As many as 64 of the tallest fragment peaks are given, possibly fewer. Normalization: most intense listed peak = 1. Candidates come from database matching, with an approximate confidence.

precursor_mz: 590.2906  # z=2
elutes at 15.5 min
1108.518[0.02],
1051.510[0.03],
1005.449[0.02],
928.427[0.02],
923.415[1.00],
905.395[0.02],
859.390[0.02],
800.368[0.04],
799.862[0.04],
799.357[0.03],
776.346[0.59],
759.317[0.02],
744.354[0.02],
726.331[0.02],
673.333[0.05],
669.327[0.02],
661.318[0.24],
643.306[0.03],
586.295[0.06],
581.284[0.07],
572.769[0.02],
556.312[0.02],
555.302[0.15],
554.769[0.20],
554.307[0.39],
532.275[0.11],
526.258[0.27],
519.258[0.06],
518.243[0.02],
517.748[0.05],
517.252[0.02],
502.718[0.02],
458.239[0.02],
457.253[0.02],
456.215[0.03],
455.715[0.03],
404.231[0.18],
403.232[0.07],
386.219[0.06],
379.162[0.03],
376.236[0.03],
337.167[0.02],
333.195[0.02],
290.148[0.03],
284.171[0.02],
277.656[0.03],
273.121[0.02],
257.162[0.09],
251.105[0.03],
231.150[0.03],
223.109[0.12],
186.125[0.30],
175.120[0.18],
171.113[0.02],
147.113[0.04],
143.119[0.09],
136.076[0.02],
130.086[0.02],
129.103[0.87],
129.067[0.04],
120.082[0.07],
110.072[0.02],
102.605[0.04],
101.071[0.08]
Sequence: AGKFDEELDR, 99%
Mods: none
Molecular formula: C50H78N14O19
Bonds covered: 9 of 9
Precursor neutral mass: 1178.567 Da
Assigned peaks: 923.415 y7 | 776.346 y6 | 186.125 internal GK | 526.258 y8++ | 661.318 y5 | 554.769 y9++ | 404.231 b4 | 175.120 y1 | 532.275 y4 | 257.162 b3 | 101.071 a2 | 120.082 imm(F) | 581.284 precursor-H2O++ | 403.232 y3 | 386.219 b4-H2O | 519.258 b5 | 517.748 y8-NH3++ | 129.067 b2 | 643.306 y5-H2O | 290.148 y2 | 1051.510 y8 | 376.236 a4 | 905.395 y7-H2O | 1005.449 b9 | 333.195 internal GKF | 517.252 y8-H2O++ | 273.121 y2-NH3

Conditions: The sample was prepared from Desulfofundulus sp. TPOSR. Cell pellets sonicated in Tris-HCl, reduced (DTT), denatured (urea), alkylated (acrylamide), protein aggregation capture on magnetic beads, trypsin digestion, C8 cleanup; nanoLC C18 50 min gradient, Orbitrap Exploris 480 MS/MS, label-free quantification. Recorded for this sample: strain: TPOSR (DSM 110707); genome: GCF_011393055.1; material: cells; treatment: lactate (20 mM) as electron donor; time: mid-exponential phase. The proteins had been digested by trypsin. Spectra were recorded on Orbitrap Exploris 480 using HCD fragmentation.